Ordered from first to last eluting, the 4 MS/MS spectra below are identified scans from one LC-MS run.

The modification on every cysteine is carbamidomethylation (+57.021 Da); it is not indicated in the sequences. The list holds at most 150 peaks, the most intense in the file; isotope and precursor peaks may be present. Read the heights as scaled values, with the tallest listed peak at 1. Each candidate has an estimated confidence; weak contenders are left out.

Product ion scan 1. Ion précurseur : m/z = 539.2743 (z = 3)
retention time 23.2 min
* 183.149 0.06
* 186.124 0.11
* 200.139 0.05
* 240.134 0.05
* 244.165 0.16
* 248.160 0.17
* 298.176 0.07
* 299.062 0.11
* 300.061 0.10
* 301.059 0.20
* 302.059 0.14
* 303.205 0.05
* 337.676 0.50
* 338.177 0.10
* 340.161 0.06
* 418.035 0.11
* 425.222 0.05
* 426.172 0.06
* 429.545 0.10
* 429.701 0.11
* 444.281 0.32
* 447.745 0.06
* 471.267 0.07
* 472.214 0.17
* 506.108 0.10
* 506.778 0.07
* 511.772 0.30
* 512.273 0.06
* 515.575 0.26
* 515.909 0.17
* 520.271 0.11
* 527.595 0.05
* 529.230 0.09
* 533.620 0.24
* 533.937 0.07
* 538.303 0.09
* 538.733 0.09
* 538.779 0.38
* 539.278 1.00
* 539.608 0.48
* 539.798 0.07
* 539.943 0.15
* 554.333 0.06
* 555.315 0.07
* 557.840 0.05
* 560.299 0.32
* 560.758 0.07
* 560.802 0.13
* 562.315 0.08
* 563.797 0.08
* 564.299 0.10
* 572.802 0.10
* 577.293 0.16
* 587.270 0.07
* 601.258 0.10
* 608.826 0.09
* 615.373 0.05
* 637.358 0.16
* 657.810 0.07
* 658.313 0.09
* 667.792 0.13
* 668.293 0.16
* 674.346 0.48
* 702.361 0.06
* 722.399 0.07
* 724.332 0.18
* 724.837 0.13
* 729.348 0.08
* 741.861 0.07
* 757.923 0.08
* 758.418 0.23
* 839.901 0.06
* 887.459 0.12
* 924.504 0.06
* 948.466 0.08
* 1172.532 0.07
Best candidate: GGGKGDEKEWQPVTK
Conf.: fairly high
Measured neutral mass: 1614.801 Da
Peaks accounted for: 248.160 (y2+) | 298.176 (internal PVT) | 340.161 (b5-NH3+) | 429.701 (b9++) | 444.281 (y4+) | 472.214 (b6+) | 554.333 (y5-H2O+) | 555.315 (y5-NH3+) | 563.797 (y9-H2O++) | 564.299 (y9-H2O++ isotope) | 572.802 (y9++) | 601.258 (b7+) | 729.348 (b8+) | 758.418 (y6+) | 887.459 (y7+) | 1172.532 (b11+)

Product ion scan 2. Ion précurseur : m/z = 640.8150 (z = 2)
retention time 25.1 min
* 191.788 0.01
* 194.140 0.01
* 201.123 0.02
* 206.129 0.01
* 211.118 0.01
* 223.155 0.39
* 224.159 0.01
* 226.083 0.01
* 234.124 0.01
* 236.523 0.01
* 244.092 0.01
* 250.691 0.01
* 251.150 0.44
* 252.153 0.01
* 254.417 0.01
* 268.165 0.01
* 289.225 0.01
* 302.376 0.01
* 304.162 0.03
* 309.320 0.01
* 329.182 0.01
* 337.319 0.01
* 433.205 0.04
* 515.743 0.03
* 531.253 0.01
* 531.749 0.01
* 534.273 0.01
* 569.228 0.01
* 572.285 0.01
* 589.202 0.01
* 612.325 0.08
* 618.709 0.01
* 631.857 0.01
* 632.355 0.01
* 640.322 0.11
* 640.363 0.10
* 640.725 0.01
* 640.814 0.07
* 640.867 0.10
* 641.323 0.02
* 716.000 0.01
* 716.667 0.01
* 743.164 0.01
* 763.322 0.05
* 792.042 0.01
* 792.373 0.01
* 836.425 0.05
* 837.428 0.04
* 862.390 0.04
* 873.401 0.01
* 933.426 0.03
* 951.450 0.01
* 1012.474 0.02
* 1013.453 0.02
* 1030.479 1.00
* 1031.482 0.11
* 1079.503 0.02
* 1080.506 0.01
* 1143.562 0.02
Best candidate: HLPAVGSADEER
Conf.: high
Measured neutral mass: 1279.615 Da
Peaks accounted for: 223.155 (a2+) | 224.159 (a2+ isotope) | 251.150 (b2+) | 252.153 (b2+ isotope) | 268.165 (internal PAV) | 304.162 (y2+) | 433.205 (y3+) | 515.743 (y10++) | 572.285 (y11++) | 640.814 (prec++) | 763.322 (y7+) | 862.390 (y8+) | 933.426 (y9+) | 1012.474 (y10-H2O+) | 1013.453 (y10-NH3+) | 1030.479 (y10+) | 1031.482 (y10+ isotope) | 1143.562 (y11+)

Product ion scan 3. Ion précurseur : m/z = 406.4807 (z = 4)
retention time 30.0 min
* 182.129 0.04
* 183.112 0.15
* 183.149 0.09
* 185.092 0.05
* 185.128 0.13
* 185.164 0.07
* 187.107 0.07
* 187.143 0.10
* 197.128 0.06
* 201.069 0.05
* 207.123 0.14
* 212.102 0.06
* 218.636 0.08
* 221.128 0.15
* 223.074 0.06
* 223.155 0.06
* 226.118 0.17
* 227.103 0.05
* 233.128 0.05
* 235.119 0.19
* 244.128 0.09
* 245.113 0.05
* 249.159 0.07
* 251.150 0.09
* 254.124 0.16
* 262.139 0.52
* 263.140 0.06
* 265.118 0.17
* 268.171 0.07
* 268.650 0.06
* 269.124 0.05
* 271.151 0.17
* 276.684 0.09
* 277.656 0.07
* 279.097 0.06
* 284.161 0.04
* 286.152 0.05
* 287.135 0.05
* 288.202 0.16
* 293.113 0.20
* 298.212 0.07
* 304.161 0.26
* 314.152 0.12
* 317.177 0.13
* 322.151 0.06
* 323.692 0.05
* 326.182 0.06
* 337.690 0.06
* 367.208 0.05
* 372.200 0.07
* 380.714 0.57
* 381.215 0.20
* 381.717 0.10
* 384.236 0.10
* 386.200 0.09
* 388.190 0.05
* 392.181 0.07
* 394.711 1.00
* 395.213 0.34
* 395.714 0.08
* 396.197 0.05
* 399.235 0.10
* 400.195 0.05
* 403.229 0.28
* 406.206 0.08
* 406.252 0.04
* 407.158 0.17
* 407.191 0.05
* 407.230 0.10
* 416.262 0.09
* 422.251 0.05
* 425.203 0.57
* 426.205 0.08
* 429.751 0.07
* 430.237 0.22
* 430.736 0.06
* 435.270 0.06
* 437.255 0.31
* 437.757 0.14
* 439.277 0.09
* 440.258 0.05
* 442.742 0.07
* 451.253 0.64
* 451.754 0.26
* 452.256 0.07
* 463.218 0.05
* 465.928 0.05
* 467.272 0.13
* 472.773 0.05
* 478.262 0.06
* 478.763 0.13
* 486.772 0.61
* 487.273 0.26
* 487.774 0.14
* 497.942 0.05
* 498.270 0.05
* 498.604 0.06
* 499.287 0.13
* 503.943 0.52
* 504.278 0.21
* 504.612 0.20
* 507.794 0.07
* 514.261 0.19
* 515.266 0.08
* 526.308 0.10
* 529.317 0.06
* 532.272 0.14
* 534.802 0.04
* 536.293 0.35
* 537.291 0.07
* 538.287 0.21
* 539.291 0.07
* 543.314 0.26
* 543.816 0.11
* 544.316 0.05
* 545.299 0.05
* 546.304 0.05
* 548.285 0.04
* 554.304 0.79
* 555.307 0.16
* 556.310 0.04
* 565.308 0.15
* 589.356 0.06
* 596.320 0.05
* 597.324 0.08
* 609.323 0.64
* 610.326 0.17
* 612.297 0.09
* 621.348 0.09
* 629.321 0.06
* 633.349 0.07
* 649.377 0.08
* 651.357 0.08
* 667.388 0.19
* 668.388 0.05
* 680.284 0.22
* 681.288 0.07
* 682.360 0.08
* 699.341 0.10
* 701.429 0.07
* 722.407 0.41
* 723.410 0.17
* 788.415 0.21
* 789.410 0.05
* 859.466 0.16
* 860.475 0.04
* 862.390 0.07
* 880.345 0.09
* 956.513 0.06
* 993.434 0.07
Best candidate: LNRPVSPHLAIYDK
Conf.: high
Measured neutral mass: 1621.894 Da
Peaks accounted for: 244.128 (y2-H2O+) | 245.113 (y2-NH3+) | 262.139 (y2+) | 263.140 (y2+ isotope) | 284.161 (internal PVS) | 298.212 (internal LAI) | 322.151 (internal SPH) | 367.208 (b3-NH3+) | 381.215 (internal PVSP) | 384.236 (b3+) | 392.181 (internal IYD) | 407.191 (y3-H2O+) | 425.203 (y3+) | 426.205 (y3+ isotope) | 430.237 (y7++) | 430.736 (y7++ isotope) | 435.270 (internal HLAI) | 440.258 (internal RPVS) | 442.742 (b8-NH3++) | 451.253 (b8++) | 451.754 (b8++ isotope) | 452.256 (b8++ 2nd isotope) | 463.218 (internal AIYD) | 465.928 (y12+++) | 467.272 (internal NRPV) | 478.763 (y8++) | 499.287 (b9-NH3++) | 503.943 (y13+++) | 504.278 (y13+++ isotope) | 504.612 (y13+++ 2nd isotope) | 507.794 (b9++) | 534.802 (b10-NH3++) | 538.287 (y4+) | 539.291 (y4+ isotope) | 543.314 (b10++) | 543.816 (b10++ isotope) | 544.316 (b10++ 2nd isotope) | 609.323 (y5+) | 610.326 (y5+ isotope) | 649.377 (b6-H2O+) | 667.388 (b6+) | 668.388 (b6+ isotope) | 722.407 (y6+) | 723.410 (y6+ isotope) | 859.466 (y7+) | 860.475 (y7+ isotope) | 956.513 (y8+)

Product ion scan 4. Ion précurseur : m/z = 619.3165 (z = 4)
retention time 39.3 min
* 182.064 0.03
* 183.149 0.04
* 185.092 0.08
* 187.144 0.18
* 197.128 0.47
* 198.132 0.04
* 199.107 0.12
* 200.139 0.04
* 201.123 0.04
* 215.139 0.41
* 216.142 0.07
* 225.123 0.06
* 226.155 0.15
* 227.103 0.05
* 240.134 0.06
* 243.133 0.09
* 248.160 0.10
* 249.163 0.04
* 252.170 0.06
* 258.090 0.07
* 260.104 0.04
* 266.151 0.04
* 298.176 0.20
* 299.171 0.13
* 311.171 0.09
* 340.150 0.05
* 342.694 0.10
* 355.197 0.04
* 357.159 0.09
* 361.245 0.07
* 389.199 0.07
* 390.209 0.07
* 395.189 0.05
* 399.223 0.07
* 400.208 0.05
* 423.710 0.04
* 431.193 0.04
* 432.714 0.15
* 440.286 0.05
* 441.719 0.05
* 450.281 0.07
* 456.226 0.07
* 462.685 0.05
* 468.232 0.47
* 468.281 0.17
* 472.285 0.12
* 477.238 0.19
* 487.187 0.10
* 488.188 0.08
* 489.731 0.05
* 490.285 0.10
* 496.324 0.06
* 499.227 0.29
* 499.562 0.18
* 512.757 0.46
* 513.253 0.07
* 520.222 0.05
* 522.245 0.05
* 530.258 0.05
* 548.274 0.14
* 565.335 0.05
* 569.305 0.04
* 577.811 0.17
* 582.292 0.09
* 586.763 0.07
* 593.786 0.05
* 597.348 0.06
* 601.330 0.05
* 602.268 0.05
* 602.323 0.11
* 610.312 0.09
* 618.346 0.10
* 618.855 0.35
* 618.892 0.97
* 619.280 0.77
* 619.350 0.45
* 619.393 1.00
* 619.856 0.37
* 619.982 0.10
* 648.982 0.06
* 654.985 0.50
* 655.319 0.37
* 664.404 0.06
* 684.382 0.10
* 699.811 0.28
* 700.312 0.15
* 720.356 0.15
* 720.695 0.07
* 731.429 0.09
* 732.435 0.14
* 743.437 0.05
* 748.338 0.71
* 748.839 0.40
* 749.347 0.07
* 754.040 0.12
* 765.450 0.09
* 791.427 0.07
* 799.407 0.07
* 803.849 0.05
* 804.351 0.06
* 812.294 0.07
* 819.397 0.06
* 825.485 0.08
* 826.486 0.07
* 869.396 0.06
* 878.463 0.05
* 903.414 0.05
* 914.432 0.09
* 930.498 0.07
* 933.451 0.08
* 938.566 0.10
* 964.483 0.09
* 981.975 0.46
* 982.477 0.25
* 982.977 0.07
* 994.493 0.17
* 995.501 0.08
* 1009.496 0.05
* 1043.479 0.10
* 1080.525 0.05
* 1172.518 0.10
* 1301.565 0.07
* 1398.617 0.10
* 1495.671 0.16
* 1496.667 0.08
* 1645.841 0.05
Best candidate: LTTPVPKLEPPEEEDDSFFKR
Conf.: high
Measured neutral mass: 2473.237 Da
Peaks accounted for: 187.144 (a2+) | 197.128 (b2-H2O+) | 198.132 (b2-H2O+ isotope) | 199.107 (internal TP) | 215.139 (b2+) | 216.142 (b2+ isotope) | 226.155 (internal PK) | 227.103 (internal EP) | 298.176 (b3-H2O+) | 342.694 (y5++) | 399.223 (internal TTPV) | 400.208 (y6++) | 450.281 (y3+) | 468.281 (internal PKLE) | 499.227 (y12+++) | 499.562 (y12+++ isotope) | 522.245 (y8++) | 565.335 (internal PKLEP) | 586.763 (y9++) | 597.348 (y4+) | 654.985 (y16+++) | 655.319 (y16+++ isotope) | 664.404 (internal PVPKLE) | 684.382 (y5+) | 699.811 (y11++) | 700.312 (y11++ isotope) | 720.356 (y18+++) | 720.695 (y18+++ isotope) | 748.338 (y12++) | 748.839 (y12++ isotope) | 749.347 (y12++ 2nd isotope) | 754.040 (y19+++) | 799.407 (y6+) | 803.849 (y13-H2O++) | 804.351 (y13-NH3++) | 869.396 (y14++) | 914.432 (y7+) | 933.451 (y15++) | 981.975 (y16++) | 982.477 (y16++ isotope) | 982.977 (y16++ 2nd isotope) | 1043.479 (y8+) | 1172.518 (y9+) | 1301.565 (y10+) | 1398.617 (y11+) | 1495.671 (y12+) | 1496.667 (y12+ isotope)
Likely also present: EIDM(+15.99)LQELTK/2 at m/z 618.31, with 243.133 (b2+) | 248.160 (y2+) | 361.245 (y3+) | 490.285 (y4+) | 618.346 (y5+) | 731.429 (y6+) | 878.463 (y7+)

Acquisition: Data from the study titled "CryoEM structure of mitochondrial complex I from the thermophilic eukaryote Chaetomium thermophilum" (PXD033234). Derived from Thermochaetoides thermophila. Sample conditions: material: purified mitochondrial complex I. Enzyme: trypsin. Fragmentation by HCD; spectra measured on Orbitrap Fusion Lumos.